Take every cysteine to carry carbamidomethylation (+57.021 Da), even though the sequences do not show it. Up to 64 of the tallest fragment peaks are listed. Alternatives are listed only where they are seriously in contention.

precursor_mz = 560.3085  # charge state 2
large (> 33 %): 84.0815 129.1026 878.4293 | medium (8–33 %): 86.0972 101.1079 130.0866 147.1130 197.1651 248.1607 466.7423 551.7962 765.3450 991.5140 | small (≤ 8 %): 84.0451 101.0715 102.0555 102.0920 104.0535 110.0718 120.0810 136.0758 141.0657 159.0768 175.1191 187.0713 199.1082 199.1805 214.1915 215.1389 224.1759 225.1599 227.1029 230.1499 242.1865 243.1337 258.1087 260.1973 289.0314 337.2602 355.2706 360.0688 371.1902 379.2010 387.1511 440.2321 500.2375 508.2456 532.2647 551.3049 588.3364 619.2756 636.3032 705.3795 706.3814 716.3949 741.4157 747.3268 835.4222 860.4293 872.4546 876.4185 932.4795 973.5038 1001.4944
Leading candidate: KLLEQEMTK
Confidence in the match: 99%
PTMs: none | Formula: C48H86N12O16S | Error: +1.7 ppm | Observed mass: 1118.602 Da
Ion assignments:
imm E-H2O	84.0451
imm K-NH3	84.0815
imm L/I	86.0972
imm Q	101.0715
a1	101.1079
imm E	102.0555
imm M	104.0535
y1-H2O	129.1026
y1-NH3	130.0866
y1	147.1130
a2	214.1915
int(LE-CO)	215.1389
b2-H2O	224.1759
b2-NH3	225.1599
y2-H2O	230.1499
b2	242.1865
int(LE)	243.1337
y2	248.1607
int(EQ)	258.1087
b3-H2O	337.2602
b3	355.2706
int(LEQ)	371.1902
y3	379.2010
int(EQE)	387.1511
int(LEQE)	500.2375
y4	508.2456
prec-H2O++	551.3049
prec-NH3++	551.7962
y5-NH3	619.2756
y5	636.3032
b6	741.4157
y6	765.3450
b7	872.4546
y7	878.4293
b8	973.5038
y8	991.5140

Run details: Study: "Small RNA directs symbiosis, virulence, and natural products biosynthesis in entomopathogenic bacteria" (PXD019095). The sample was sourced from Photorhabdus laumondii. The sample was digested using trypsin. The experiment used Q Exactive as its mass spectrometer.